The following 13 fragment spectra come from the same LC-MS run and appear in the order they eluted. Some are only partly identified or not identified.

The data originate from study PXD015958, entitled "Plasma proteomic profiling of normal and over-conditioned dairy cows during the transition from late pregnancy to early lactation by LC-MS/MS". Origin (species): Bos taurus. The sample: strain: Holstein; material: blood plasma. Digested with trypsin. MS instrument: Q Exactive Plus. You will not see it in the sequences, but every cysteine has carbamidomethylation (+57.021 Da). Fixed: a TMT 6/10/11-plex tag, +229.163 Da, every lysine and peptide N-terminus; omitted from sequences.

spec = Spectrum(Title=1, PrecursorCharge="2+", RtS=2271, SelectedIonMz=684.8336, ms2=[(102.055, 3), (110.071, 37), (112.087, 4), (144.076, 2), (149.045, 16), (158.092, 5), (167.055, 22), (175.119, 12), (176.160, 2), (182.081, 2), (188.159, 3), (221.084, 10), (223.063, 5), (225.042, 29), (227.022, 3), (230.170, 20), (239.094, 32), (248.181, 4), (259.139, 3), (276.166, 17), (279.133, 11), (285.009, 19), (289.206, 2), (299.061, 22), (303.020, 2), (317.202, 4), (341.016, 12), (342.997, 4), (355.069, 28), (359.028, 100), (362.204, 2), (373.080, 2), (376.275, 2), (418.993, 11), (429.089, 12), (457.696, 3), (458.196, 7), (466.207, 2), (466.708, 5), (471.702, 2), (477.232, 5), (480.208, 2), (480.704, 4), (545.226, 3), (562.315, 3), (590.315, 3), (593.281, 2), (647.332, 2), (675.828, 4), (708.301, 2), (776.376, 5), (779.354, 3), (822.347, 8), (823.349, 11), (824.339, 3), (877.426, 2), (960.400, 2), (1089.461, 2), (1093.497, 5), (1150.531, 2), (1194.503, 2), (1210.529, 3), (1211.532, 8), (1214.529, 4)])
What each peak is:
- 102.055: immonium E
- 112.087: immonium R-NH3
- 158.092: y(1)-NH3+
- 175.119: y(1)+
- 230.170: whole tag
- 259.139: y(2)-NH3+
- 276.166: y(2)+
- 289.206: a(1)+
- 317.202: b(1)+
- 477.232: b(2)+
- 562.315: a(3)+
- 590.315: b(3)+
- 647.332: b(4)+
- 675.828: p-H2O++
- 776.376: b(5)+
- 779.354: y(7)+
- 877.426: b(6)+
- 1093.497: b(8)+
Leading candidate: SCIGETSETR
Conf.: highly likely
Modified residues: only the fixed ones; Calculated mass: 1367.6554 Da; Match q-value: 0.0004

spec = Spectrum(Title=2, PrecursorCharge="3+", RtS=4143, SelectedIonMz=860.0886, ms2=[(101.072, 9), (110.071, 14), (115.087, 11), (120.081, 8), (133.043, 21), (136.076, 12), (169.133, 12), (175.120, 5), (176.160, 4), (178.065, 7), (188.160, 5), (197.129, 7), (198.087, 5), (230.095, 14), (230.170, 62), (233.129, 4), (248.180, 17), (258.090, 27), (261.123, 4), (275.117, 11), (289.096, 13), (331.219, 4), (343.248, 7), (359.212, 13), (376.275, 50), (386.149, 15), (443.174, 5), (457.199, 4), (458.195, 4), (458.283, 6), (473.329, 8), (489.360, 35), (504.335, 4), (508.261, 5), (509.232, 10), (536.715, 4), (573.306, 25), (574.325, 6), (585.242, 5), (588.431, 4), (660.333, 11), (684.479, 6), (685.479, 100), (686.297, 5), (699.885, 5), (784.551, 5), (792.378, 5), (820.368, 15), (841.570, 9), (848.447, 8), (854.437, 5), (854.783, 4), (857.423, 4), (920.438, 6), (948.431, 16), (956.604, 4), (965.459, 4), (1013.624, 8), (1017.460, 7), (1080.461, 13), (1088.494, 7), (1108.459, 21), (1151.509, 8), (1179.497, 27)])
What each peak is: none made
Leading candidate: no confident match

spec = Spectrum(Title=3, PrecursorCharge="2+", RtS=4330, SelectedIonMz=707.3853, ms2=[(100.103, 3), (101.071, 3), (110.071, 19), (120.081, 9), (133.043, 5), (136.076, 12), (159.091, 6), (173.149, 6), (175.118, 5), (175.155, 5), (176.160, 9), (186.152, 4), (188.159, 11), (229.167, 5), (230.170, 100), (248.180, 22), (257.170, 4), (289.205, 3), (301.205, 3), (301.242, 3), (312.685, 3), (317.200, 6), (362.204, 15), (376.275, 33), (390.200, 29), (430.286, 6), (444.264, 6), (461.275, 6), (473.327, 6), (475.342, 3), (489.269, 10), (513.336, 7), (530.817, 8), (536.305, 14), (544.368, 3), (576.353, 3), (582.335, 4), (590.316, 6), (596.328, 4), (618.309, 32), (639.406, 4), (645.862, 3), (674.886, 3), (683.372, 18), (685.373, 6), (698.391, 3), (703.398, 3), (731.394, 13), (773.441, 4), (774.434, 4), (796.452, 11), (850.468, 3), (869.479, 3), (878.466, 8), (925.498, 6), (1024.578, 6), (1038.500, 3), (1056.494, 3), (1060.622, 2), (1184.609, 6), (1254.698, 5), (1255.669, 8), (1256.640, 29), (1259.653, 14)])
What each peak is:
- 120.081: immonium F
- 133.043: immonium C(cam)
- 230.170: whole tag
- 362.204: a(1)+
- 376.275: y(1)+
- 390.200: b(1)+
- 461.275: a(2)+
- 489.269: b(2)+
- 536.305: y(2)+
- 590.316: a(3)+
- 618.309: b(3)+
- 683.372: y(3)+
- 703.398: a(4)+
- 731.394: b(4)+
- 796.452: y(4)+
- 850.468: a(5)+
- 878.466: b(5)+
- 925.498: y(5)+
- 1038.500: b(6)+
Leading candidate: CVEIFCK
Conf.: almost certain
Modified residues: only the fixed ones; Calculated mass: 1412.7562 Da; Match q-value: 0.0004

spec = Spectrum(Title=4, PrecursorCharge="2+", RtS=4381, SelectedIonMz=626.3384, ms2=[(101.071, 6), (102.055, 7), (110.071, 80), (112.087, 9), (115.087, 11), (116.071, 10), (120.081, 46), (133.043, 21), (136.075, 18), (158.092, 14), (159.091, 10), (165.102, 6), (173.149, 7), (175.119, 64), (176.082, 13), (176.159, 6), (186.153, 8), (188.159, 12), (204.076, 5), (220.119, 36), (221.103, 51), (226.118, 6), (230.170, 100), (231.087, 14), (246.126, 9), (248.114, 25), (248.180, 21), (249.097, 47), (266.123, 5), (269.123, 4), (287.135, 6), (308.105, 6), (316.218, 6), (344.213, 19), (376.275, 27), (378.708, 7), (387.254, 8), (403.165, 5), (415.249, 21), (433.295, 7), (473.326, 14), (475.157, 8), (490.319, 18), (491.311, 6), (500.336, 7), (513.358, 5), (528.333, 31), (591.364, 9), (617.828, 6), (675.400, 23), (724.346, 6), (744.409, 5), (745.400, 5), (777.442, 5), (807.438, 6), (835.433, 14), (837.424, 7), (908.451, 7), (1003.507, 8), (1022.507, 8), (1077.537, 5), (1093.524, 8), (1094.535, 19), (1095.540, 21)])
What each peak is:
- 102.055: immonium E
- 112.087: immonium R-NH3
- 120.081: immonium F
- 133.043: immonium C(cam)
- 158.092: y(1)-NH3+
- 175.119: y(1)+
- 230.170: whole tag
- 287.135: y(2)-NH3+
- 316.218: a(1)+
- 344.213: b(1)+
- 387.254: a(2)+
- 403.165: internal-CLE
- 415.249: b(2)+
- 500.336: a(3)+
- 528.333: b(3)+
- 617.828: p-NH3++
- 675.400: b(4)+
- 724.346: y(5)+
- 807.438: a(5)+
- 835.433: b(5)+
- 837.424: y(6)+
- 908.451: y(7)+
Leading candidate: NALFCLER
Conf.: almost certain
Modified residues: only the fixed ones; Calculated mass: 1250.6644 Da; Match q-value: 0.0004

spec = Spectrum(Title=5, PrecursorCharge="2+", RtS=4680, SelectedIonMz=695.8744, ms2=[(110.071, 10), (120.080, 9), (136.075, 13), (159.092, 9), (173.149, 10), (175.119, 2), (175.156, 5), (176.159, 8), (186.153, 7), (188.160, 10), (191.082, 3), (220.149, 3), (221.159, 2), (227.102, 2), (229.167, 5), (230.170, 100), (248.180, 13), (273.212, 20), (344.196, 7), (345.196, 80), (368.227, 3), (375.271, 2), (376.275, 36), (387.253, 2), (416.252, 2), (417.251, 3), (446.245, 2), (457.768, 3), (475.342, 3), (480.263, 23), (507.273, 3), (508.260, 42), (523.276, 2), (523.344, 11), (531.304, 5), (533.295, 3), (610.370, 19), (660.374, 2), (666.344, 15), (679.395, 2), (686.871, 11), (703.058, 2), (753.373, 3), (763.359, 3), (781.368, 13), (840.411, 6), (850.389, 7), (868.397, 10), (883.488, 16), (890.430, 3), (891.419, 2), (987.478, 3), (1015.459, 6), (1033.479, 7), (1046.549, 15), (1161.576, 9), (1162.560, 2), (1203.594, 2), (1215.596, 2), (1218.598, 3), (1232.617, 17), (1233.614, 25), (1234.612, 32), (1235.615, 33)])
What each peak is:
- 120.080: immonium F
- 136.075: immonium Y
- 159.092: immonium W
- 230.170: whole tag
- 345.196: b(1)+
- 376.275: y(1)+
- 480.263: a(2)+
- 508.260: b(2)+
- 523.344: y(2)+
- 610.370: y(3)+
- 666.344: a(3)+
- 679.395: y(4)-H2O+
- 686.871: p-H2O++
- 753.373: a(4)+
- 763.359: b(4)-H2O+
- 781.368: b(4)+
- 840.411: a(5)+
- 850.389: b(5)-H2O+
- 868.397: b(5)+
- 883.488: y(5)+
- 987.478: a(6)+
- 1015.459: b(6)+
- 1046.549: y(6)+
Leading candidate: DYWSSFK
Conf.: almost certain
Modified residues: only the fixed ones; Calculated mass: 1389.7334 Da; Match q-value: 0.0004

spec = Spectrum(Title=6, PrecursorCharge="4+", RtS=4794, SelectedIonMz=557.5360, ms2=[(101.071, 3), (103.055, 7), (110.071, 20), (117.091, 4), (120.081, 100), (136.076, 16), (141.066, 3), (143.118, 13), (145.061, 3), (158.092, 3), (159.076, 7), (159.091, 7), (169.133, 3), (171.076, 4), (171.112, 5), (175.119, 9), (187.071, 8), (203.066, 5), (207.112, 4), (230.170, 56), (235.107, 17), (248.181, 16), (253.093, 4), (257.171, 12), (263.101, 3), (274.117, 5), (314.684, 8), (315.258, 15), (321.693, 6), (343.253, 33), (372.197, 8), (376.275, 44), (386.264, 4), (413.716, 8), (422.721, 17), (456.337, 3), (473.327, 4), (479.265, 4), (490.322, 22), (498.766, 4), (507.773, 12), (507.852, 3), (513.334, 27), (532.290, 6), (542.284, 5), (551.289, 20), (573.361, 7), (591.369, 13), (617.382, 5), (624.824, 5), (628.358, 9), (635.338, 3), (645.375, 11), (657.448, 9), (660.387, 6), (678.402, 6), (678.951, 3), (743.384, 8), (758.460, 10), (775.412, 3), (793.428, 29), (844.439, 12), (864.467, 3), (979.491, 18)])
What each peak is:
- 110.071: immonium H
- 120.081: immonium F
- 143.118: internal-GI-CO
- 145.061: internal-SG
- 159.076: internal-DA-CO
- 171.112: internal-GI
- 187.071: internal-DA
- 203.066: internal-SD
- 207.112: internal-FS-CO
- 230.170: whole tag
- 235.107: internal-FS
- 253.093: internal-DH
- 257.171: y(2)++
- 263.101: internal-DF
- 314.684: y(3)++
- 315.258: a(1)+
- 343.253: b(1)+
- 372.197: y(4)++
- 376.275: y(1)+
- 413.716: y(5)-H2O++
- 422.721: y(5)++
- 479.265: y(6)++
- 490.322: b(2)+
- 498.766: y(7)-H2O++
- 507.773: y(7)++
- 513.334: y(2)+
- 542.284: y(8)-H2O++
- 551.289: y(8)++
- 573.361: b(3)-H2O+
- 591.369: b(3)+
- 624.824: y(9)++
- 628.358: y(3)+
- 660.387: b(4)-H2O+
- 678.402: b(4)+
- 743.384: y(4)+
- 775.412: b(5)-H2O+
- 793.428: b(5)+
- 844.439: y(5)+
- 864.467: b(6)+
- 979.491: b(7)+
Leading candidate: IFTSDADFSGITDDHK
Conf.: almost certain
Modified residues: only the fixed ones; Calculated mass: 2226.1210 Da; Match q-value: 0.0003

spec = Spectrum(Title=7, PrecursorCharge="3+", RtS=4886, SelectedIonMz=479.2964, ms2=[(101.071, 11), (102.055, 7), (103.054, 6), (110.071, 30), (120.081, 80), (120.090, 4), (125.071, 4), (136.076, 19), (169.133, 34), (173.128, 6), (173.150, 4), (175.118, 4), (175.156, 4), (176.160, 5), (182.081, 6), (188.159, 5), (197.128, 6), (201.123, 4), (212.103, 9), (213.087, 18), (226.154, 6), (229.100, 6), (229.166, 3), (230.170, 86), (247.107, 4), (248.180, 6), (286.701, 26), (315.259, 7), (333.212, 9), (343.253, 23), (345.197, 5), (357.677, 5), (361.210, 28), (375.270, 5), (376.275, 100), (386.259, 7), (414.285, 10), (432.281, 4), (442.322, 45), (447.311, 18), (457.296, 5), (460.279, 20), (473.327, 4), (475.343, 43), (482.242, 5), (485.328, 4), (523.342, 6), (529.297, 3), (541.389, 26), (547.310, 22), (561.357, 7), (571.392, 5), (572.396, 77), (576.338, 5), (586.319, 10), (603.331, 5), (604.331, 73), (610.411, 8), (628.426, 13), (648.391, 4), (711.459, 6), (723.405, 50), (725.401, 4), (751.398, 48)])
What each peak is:
- 120.081: immonium F
- 169.133: internal-PV-CO
- 197.128: internal-PV
- 230.170: whole tag
- 286.701: y(3)++
- 333.212: a(1)+
- 361.210: b(1)+
- 376.275: y(1)+
- 432.281: a(2)+
- 460.279: b(2)+
- 475.343: y(2)+
- 529.297: b(3)-H2O+
- 547.310: b(3)+
- 572.396: y(3)+
- 576.338: a(4)+
- 586.319: b(4)-H2O+
- 604.331: b(4)+
- 723.405: a(5)+
- 751.398: b(5)+
Leading candidate: MVSGFIPVK
Conf.: almost certain
Modified residues: only the fixed ones; Calculated mass: 1434.8674 Da; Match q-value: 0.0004

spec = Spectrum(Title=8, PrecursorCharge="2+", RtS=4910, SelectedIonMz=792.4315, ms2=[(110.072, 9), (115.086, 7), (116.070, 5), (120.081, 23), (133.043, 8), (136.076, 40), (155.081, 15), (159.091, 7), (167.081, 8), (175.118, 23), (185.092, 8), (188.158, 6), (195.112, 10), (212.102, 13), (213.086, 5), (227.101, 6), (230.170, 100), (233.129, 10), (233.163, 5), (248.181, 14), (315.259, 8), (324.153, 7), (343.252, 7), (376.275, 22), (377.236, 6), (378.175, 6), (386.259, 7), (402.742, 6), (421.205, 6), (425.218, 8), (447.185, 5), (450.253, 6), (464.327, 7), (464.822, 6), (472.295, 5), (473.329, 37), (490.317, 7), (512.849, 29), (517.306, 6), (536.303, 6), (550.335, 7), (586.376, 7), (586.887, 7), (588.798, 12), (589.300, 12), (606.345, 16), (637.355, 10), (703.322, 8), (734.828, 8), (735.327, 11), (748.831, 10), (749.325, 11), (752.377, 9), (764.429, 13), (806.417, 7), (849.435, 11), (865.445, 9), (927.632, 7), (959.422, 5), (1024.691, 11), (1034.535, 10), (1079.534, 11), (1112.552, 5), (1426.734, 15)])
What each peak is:
- 136.076: immonium Y
- 175.118: y(1)+
- 230.170: whole tag
- 315.259: a(1)+
- 343.252: b(1)+
- 472.295: b(2)+
- 550.335: y(4)+
- 806.417: b(5)+
- 1034.535: b(7)+
- 1112.552: y(9)+
Leading candidate: IENGYVEYLVR
Conf.: highly likely
Modified residues: only the fixed ones; Calculated mass: 1582.8558 Da; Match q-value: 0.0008

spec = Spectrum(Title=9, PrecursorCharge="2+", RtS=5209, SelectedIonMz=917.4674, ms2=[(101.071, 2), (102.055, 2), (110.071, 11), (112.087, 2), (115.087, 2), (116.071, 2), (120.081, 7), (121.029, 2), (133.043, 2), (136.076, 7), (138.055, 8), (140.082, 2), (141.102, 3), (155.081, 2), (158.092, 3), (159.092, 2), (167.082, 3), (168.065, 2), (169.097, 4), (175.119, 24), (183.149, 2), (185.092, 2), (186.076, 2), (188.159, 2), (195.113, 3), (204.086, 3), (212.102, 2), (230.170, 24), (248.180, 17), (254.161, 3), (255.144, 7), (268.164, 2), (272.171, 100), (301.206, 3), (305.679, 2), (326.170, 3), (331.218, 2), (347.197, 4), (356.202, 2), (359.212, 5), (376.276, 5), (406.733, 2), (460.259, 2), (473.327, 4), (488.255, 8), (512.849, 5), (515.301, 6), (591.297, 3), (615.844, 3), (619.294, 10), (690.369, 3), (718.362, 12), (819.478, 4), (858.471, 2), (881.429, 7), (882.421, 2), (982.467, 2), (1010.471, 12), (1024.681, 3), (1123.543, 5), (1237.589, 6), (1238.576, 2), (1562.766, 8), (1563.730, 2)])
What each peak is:
- 102.055: immonium E
- 112.087: immonium R-NH3
- 136.076: immonium Y
- 158.092: y(1)-NH3+
- 175.119: y(1)+
- 212.102: internal-NP
- 230.170: whole tag
- 254.161: y(2)-H2O+
- 255.144: y(2)-NH3+
- 272.171: y(2)+
- 326.170: internal-PLD
- 331.218: a(1)+
- 359.212: b(1)+
- 460.259: a(2)+
- 488.255: b(2)+
- 591.297: a(3)+
- 619.294: b(3)+
- 690.369: a(4)+
- 718.362: b(4)+
- 881.429: b(5)+
- 982.467: a(6)+
- 1010.471: b(6)+
- 1123.543: b(7)+
- 1237.589: b(8)+
- 1562.766: b(11)+
Leading candidate: EEMVYELNPLDPR
Conf.: almost certain
Modified residues: only the fixed ones; Calculated mass: 1832.9181 Da; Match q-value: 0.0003

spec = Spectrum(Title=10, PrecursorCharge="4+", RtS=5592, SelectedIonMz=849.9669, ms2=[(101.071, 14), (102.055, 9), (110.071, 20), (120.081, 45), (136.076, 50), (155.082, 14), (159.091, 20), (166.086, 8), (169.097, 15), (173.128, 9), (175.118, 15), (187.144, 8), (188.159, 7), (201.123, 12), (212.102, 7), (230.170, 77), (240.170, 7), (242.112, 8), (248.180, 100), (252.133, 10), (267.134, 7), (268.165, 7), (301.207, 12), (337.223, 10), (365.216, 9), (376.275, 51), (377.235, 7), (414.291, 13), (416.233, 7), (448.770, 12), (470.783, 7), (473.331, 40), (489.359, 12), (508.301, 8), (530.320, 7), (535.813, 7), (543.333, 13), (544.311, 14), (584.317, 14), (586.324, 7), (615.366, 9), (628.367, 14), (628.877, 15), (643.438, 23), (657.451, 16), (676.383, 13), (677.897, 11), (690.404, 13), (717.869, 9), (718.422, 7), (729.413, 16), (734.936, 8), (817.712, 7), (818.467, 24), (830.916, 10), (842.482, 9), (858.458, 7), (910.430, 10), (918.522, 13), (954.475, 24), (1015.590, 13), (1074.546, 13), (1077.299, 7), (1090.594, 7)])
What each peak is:
- 101.071: immonium Q
- 102.055: immonium E
- 110.071: immonium H
- 120.081: immonium F
- 230.170: whole tag
- 252.133: internal-PPG
- 268.165: internal-PGI
- 301.207: b(1)+
- 365.216: internal-PPGL
- 376.275: y(1)+
- 489.359: y(2)+
- 508.301: y(7)++
- 690.404: y(11)++
- 717.869: b(12)++
- 718.422: y(4)+
- 830.916: b(14)++
- 910.430: b(6)+
- 1015.590: y(7)+
Leading candidate: ACPSHQPGISLGPELPFPPGLPTVDNIK
Conf.: highly likely
Modified residues: only the fixed ones; Calculated mass: 3395.8317 Da; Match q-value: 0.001

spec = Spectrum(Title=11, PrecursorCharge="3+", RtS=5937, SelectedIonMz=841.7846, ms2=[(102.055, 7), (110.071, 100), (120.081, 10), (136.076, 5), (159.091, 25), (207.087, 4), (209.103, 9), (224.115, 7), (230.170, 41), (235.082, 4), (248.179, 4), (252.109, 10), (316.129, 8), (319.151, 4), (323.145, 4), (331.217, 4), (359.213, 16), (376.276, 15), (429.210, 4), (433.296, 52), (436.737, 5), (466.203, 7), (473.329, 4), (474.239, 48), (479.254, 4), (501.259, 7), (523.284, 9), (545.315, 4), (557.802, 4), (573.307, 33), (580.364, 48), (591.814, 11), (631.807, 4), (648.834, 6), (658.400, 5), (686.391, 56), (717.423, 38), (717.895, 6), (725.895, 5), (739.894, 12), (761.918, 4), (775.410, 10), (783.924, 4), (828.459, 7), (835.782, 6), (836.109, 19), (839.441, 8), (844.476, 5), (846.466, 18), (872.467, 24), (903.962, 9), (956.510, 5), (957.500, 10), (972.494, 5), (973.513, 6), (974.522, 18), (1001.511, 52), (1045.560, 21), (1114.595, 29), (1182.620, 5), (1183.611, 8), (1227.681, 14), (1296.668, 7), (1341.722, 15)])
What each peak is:
- 102.055: immonium E
- 110.071: immonium H
- 120.081: immonium F
- 159.091: immonium W
- 209.103: internal-HA
- 224.115: internal-NH-CO
- 230.170: whole tag
- 252.109: internal-NH
- 316.129: internal-WE
- 323.145: internal-NHA
- 331.217: a(1)+
- 359.213: b(1)+
- 376.276: y(1)+
- 429.210: internal-IWE
- 433.296: y(2)+
- 466.203: internal-HAQE
- 474.239: b(2)+
- 479.254: y(6)-NH3++
- 523.284: y(7)++
- 545.315: a(3)+
- 573.307: b(3)+
- 580.364: y(3)+
- 591.814: y(8)++
- 648.834: y(9)++
- 658.400: a(4)+
- 686.391: b(4)+
- 717.423: y(4)+
- 739.894: b(10)++
- 761.918: y(11)++
- 775.410: b(11)++
- 828.459: y(5)-H2O+
- 835.782: p-H2O+++
- 836.109: p-NH3+++
- 839.441: b(12)++
- 844.476: a(5)+
- 846.466: y(5)+
- 872.467: b(5)+
- 903.962: b(13)++
- 956.510: y(6)-H2O+
- 957.500: y(6)-NH3+
- 972.494: b(14)++
- 973.513: a(6)+
- 974.522: y(6)+
- 1001.511: b(6)+
- 1045.560: y(7)+
- 1114.595: b(7)+
- 1182.620: y(8)+
- 1227.681: b(8)+
- 1296.668: y(9)+
- 1341.722: b(9)+
Leading candidate: EDVIWELLNHAQEHFGK
Conf.: almost certain
Modified residues: only the fixed ones; Calculated mass: 2522.3324 Da; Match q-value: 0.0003

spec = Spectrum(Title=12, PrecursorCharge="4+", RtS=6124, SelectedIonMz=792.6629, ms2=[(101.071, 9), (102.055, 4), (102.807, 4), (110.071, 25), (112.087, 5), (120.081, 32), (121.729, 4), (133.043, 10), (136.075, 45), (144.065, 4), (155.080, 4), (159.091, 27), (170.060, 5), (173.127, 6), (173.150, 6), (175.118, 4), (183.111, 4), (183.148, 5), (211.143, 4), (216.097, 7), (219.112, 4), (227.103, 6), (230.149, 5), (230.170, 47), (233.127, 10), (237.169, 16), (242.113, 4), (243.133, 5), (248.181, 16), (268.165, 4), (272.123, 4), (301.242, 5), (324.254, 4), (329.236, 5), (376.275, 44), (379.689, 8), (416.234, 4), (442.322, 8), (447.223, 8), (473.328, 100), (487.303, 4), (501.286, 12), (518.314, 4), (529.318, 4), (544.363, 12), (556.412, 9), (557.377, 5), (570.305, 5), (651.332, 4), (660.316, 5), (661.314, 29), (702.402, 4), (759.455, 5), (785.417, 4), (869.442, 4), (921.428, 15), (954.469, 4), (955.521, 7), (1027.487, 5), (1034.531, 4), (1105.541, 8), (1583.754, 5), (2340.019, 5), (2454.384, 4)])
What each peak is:
- 101.071: immonium Q
- 102.055: immonium E
- 110.071: immonium H
- 120.081: immonium F
- 133.043: immonium C(cam)
- 136.075: immonium Y
- 159.091: immonium W
- 216.097: internal-SQ
- 230.170: whole tag
- 237.169: y(2)++
- 243.133: internal-LE
- 376.275: y(1)+
- 473.328: y(2)+
- 501.286: b(3)+
- 544.363: y(3)+
- 661.314: b(4)+
- 759.455: y(5)+
- 921.428: b(6)+
- 1027.487: b(15)++
- 1034.531: b(7)+
- 1105.541: b(8)+
- 1583.754: b(12)+
Leading candidate: GVDCPYLATYVDWHFLLESQAPK
Conf.: almost certain
Modified residues: only the fixed ones; Calculated mass: 3166.6203 Da; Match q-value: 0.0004

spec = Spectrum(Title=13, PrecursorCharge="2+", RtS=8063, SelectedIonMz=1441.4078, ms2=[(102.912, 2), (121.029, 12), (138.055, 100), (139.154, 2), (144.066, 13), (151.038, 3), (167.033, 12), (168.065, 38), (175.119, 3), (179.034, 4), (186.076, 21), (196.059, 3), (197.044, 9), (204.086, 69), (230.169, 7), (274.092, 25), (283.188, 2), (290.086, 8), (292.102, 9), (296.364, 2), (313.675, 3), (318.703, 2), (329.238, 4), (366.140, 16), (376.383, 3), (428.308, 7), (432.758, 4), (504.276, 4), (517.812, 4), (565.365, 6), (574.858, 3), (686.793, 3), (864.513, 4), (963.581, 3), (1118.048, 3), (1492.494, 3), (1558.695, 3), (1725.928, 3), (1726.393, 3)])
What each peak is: none made
Leading candidate: unidentified